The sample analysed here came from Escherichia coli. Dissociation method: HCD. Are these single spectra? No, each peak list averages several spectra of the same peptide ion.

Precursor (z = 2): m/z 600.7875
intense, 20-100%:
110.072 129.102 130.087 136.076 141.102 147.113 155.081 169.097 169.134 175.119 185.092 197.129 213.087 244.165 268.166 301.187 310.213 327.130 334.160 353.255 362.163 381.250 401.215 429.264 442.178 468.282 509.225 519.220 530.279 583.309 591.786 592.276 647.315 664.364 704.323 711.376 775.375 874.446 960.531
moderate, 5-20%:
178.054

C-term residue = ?
Arginine, symbol R.

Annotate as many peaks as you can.
ion	m/z
y(1)	175.119
y(3)	401.215
y(5)	647.315
y(6)	775.375
y(7)	874.446
b(2)	213.087
b(3)	327.130
y(6)-CH4SO	711.376
a(2)	185.092
precursor-H2O++	591.786
precursor-NH3++	592.276

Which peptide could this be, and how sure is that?
#1 DPNVQM[+15.9949]VPER 99%